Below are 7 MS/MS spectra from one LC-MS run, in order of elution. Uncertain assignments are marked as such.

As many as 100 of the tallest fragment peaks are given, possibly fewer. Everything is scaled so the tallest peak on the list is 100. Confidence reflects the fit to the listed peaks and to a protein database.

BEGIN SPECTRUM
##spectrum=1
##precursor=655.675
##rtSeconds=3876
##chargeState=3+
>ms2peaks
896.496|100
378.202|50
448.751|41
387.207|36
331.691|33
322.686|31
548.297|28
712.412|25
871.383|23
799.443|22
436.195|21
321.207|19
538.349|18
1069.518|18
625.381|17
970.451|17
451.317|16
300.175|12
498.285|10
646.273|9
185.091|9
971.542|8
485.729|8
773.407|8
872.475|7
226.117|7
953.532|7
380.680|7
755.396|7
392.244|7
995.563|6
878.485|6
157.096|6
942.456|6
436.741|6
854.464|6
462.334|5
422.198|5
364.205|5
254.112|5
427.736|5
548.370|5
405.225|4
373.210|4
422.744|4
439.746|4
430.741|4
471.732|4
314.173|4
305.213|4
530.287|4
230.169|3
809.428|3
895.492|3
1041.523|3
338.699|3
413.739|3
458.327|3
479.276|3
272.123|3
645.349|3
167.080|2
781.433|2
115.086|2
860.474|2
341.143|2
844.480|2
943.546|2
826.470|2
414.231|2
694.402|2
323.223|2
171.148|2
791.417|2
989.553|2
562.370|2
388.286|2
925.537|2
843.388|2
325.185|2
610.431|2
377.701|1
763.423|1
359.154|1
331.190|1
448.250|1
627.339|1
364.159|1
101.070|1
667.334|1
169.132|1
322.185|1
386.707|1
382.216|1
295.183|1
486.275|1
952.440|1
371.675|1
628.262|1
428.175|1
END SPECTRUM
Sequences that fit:
1) [TMTpro]-SSS[Phospho]PQVVPSSSSK[TMTpro] - firm
Identified fragments: y6 896.496 | y6^2 448.751 | b3-H3PO4 548.297 | y4 712.412 | b5 871.383 | y5 799.443 | y2 538.349 | b7 1069.518 | y3 625.381 | b6 970.451 | y1 451.317 | y7^2 498.285 | b3 646.273 | internal-PS 185.091 | b7-H3PO4 971.542 | b5-H3PO4 773.407 | b6-H3PO4 872.475 | internal-PQ 226.117 | b1 392.244 | y7 995.563 | y6-H2O 878.485 | internal-PS-CO 157.096 | a6 942.456 | internal-PSS-H2O 254.112 | y6-H2O^2 439.746 | tag ion 305.213 | a7 1041.523 | b2 479.276 | internal-PSS 272.123 | b4-H3PO4 645.349 | internal-PS-H2O 167.080 | y5-H2O 781.433 | y4-H2O 694.402 | a5 843.388 | internal-PQV 325.185 | internal-PSSS 359.154 | Q immonium 101.070 | b6-H2O 952.440 | b3-H2O 628.262

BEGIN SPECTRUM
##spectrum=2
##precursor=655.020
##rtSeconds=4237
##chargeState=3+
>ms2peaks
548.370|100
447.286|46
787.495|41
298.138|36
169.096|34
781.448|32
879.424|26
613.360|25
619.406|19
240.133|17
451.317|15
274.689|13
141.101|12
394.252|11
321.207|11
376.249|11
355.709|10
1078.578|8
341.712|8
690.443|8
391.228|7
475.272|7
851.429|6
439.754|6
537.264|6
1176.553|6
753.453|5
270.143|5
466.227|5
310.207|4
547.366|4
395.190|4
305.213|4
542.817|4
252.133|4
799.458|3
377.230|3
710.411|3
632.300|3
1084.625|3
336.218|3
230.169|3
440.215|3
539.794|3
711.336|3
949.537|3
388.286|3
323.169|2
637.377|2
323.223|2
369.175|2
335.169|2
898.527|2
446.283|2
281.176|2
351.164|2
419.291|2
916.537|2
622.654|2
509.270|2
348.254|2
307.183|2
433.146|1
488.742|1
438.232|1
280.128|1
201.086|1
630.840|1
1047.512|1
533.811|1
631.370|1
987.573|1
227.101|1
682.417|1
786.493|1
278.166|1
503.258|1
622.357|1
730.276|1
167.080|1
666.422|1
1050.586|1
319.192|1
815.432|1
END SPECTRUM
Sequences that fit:
1) [TMTpro]-AAPS[Phospho]PAPAEPAAPK[TMTpro] - firm
Identified fragments: y2 548.370 | b2 447.286 | y5 787.495 | internal-PAE 298.138 | internal-AP 169.096 | b6-H3PO4 781.448 | b6 879.424 | b4-H3PO4 613.360 | y3 619.406 | internal-APA 240.133 | y1 451.317 | y2^2 274.689 | internal-AP-CO 141.101 | y5^2 394.252 | b1 376.249 | b9-H3PO4 1078.578 | y4 690.443 | a6 851.429 | internal-PAEPAA 537.264 | b9 1176.553 | internal-PAPAE 466.227 | y3^2 310.207 | internal-PAEP 395.190 | tag ion 305.213 | y8^2 542.817 | b5-H3PO4 710.411 | y8 1084.625 | b4 711.336 | b8-H3PO4 949.537 | internal-APAE 369.175 | y6-H2O 898.527 | a2 419.291 | y6 916.537 | a1 348.254 | internal-APS[Phospho]P 433.146 | internal-PAE-H2O 280.128 | internal-AE 201.086 | b8 1047.512 | y8-H2O^2 533.811 | y7 987.573 | internal-EP 227.101 | precursor-H3PO4^3 622.357

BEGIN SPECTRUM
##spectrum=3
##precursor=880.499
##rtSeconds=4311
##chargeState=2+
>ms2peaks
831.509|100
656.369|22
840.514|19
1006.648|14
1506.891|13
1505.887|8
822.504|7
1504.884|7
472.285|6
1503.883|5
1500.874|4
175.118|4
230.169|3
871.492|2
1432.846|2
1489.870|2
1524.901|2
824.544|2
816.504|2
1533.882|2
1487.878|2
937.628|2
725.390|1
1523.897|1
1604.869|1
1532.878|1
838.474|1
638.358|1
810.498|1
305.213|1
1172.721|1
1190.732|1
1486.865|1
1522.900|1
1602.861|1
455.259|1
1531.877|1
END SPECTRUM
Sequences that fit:
1) [TMTpro]-SK[TMTpro]LS[Phospho]PSPSLR - firm
Identified fragments: precursor-H3PO4^2 831.509 | y6 656.369 | b4-H3PO4 1006.648 | y4 472.285 | y1 175.118 | precursor-H2O^2 871.492 | b2 824.544 | b3 937.628 | y7-H3PO4 725.390 | y8-H3PO4 838.474 | y6-H2O 638.358 | tag ion 305.213 | b6-H3PO4 1190.732 | y4-NH3 455.259

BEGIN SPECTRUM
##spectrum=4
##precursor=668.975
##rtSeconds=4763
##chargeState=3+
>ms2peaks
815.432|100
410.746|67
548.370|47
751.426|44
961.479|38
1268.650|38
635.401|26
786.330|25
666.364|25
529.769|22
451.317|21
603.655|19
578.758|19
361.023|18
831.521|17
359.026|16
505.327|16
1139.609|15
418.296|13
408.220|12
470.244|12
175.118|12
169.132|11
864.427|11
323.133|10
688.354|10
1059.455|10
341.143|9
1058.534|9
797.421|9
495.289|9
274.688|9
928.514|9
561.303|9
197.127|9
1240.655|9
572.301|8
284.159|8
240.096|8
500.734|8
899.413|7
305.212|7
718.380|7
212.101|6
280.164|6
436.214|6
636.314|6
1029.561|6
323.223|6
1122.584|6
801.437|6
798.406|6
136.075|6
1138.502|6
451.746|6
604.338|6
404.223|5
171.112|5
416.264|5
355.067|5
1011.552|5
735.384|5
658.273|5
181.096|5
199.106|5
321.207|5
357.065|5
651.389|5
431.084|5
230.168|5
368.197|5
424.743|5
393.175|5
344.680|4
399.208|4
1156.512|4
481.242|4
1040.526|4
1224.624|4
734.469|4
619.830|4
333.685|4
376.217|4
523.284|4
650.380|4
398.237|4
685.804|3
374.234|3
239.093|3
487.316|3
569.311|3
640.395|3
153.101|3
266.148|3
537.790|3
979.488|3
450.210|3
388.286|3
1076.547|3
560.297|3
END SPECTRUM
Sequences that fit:
1) [TMTpro]-ISYT[Phospho]PPES[Phospho]PVASHR - firm
Identified fragments: b4-H3PO4 751.426 | y9-H3PO4 961.479 | y6 666.364 | y10-H3PO4^2 529.769 | y10^2 578.758 | b2 505.327 | b1 418.296 | y4 470.244 | y1 175.118 | y8-H3PO4 864.427 | y9 1059.455 | y10-H3PO4 1058.534 | tag ion 305.212 | precursor-H3PO4^3 636.314 | Y immonium 136.075 | y10-H2O 1138.502 | y7-H3PO4 735.384 | y7-H3PO4^2 368.197 | y3 399.208 | y10 1156.512 | y9-H3PO4^2 481.242 | y6^2 333.685 | b3-H2O 650.380 | b2-H2O 487.316 | y5 569.311 | a3 640.395

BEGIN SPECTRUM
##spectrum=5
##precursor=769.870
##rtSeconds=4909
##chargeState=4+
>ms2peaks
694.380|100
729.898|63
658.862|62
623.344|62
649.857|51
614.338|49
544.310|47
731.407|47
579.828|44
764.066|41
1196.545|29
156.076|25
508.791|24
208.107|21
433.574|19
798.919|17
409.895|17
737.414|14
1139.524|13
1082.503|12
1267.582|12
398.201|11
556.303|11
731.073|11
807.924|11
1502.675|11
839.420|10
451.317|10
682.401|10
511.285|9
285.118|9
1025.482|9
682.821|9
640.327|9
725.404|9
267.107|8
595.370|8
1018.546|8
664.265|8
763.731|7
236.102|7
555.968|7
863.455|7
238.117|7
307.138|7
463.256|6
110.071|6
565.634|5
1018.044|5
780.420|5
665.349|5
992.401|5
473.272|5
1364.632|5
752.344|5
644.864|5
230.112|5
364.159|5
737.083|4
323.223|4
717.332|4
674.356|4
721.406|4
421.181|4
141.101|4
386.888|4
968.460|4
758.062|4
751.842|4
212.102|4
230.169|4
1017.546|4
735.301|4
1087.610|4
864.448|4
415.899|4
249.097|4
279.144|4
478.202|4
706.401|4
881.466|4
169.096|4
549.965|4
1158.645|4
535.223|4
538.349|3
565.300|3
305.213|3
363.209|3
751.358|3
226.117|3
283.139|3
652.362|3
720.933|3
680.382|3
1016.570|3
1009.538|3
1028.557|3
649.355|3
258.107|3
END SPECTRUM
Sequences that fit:
1) [TMTpro]-RPAASSAAAASAAASS[Phospho]PAGGGGEAQELLEH - good
Identified fragments: b13^2 694.380 | b14^2 729.898 | b12^2 658.862 | b11^2 623.344 | b12-H2O^2 649.857 | b11-H2O^2 614.338 | b9^2 544.310 | b10^2 579.828 | y12 1196.545 | y1 156.076 | b8^2 508.791 | y11 1139.524 | y10 1082.503 | y13 1267.582 | y3 398.201 | b16-H3PO4^2 807.924 | y7 839.420 | y4 511.285 | y2 285.118 | y9 1025.482 | y14^2 682.821 | y5 640.327 | y2-H2O 267.107 | H immonium 110.071 | b7^2 473.272 | y14 1364.632 | internal-AAS 230.112 | y15-H3PO4^2 717.332 | internal-PA-CO 141.101 | y8 968.460 | internal-AAS-H2O 212.102 | b9 1087.610 | internal-PA 169.096 | b10 1158.645 | tag ion 305.213 | y6-NH3 751.358 | internal-PAG 226.117 | internal-PAGG 283.139 | b8 1016.570 | internal-QE 258.107

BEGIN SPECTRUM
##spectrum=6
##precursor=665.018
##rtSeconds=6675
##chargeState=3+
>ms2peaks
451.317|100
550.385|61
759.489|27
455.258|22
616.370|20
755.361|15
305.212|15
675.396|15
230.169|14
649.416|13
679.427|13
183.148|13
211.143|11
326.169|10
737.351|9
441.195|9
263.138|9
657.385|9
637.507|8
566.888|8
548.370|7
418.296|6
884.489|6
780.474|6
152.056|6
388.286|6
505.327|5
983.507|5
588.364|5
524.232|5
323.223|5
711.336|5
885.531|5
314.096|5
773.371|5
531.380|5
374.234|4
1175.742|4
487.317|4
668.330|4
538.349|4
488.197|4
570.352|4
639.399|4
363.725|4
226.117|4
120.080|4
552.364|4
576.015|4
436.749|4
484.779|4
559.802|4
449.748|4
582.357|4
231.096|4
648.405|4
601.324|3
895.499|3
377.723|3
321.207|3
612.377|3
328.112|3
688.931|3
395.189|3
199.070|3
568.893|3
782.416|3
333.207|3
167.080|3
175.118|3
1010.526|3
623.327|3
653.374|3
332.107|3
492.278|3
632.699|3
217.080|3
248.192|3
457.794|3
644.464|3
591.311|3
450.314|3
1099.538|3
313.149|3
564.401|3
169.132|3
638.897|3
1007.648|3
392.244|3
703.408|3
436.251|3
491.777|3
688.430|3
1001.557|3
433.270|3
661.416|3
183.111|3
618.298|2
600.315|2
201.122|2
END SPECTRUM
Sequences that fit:
1) [TMTpro]-SLTS[Phospho]PLDDTEVK[TMTpro] - tentative
2) [TMTpro]-SLT[Phospho]SPLDDTEVK[TMTpro] - tentative
3) [TMTpro]-S[Phospho]LTSPLDDTEVK[TMTpro] - speculative
Identified fragments (top candidate): y1 451.317 | y2 550.385 | b4-H2O 755.361 | tag ion 305.212 | b4-H3PO4 675.396 | y3 679.427 | internal-PLD 326.169 | internal-PLDD 441.195 | y4 780.474 | b2 505.327 | b6 983.507 | b3-H2O 588.364 | b6-H3PO4 885.531 | internal-DDT-H2O 314.096 | b4 773.371 | b2-H2O 487.317 | y5 895.499 | y6 1010.526 | internal-DDT 332.107 | b1 392.244 | y3-H2O 661.416

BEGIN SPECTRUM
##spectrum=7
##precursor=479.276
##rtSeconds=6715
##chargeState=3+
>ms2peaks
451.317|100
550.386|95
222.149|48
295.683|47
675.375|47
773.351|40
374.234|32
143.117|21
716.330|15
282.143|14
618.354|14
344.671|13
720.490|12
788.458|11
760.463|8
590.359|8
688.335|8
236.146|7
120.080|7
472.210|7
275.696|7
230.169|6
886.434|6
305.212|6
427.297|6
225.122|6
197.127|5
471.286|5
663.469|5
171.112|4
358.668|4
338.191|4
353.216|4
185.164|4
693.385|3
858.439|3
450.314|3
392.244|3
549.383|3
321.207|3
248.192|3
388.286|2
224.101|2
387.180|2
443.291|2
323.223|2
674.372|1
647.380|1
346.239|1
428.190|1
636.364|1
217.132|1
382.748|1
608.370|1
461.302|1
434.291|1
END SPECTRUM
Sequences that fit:
1) [TMTpro]-S[Phospho]PFGIVK[TMTpro] - firm
Identified fragments: y1 451.317 | y2 550.386 | b4-H3PO4 675.375 | b4 773.351 | internal-GI-CO 143.117 | b3 716.330 | b3-H3PO4 618.354 | y4 720.490 | b5-H3PO4 788.458 | a3 688.335 | F immonium 120.080 | b1 472.210 | y2^2 275.696 | b5 886.434 | tag ion 305.212 | b2-H3PO4 471.286 | y3 663.469 | internal-GI 171.112 | a5 858.439 | y1-NH3 434.291

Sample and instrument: TMT-labelled peptides enriched for phosphopeptides (pS/pT/pY), fractionated, analysed by LC-MS with a 180 min gradient. Conditions of this sample: fraction: 6. Enzyme used for proteolysis: trypsin. The fragmentation method was HCD.